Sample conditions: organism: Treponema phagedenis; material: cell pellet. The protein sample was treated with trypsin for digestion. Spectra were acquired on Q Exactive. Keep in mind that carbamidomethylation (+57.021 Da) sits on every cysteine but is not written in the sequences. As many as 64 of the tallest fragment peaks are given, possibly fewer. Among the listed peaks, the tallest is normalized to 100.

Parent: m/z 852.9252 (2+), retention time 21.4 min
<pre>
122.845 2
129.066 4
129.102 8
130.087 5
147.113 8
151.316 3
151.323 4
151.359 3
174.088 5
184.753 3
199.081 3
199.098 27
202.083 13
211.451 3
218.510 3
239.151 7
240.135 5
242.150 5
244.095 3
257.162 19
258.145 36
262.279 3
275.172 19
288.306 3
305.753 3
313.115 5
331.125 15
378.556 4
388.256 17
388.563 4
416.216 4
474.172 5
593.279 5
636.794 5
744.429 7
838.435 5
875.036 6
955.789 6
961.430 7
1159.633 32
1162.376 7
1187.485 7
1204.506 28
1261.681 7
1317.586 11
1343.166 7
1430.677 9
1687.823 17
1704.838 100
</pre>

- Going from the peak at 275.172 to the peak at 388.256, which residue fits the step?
  The distance between the peaks is 113.084, which fits the residue mass of leucine or isoleucine (L/I), 113.084.

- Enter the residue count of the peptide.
  15 residues.

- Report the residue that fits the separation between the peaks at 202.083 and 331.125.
  The gap is 129.042, which matches glutamate (E), residue mass 129.043.

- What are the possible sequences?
  NSENTGTKENEIIQK
Assignment confidence: confident
Lower-ranked matches: none

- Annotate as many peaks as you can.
  147.11 = y1; 275.17 = y2; 388.26 = y3; 744.43 = y6; 1159.63 = y10; 202.08 = b2; 331.13 = b3; 961.43 = b9; 1204.51 = b11; 1317.59 = b12; 1430.68 = b13; 129.10 = y1-H2O; 130.09 = y1-NH3; 257.16 = y2-H2O; 258.15 = y2-NH3; 313.12 = b3-H2O; 1187.49 = b11-NH3; 174.09 = a2; 1704.84 = parent; 242.15 = int IQ; 244.10 = int EN; 416.22 = int GTKE

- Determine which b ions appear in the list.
  b2, b3, b9, b11, b12 and b13.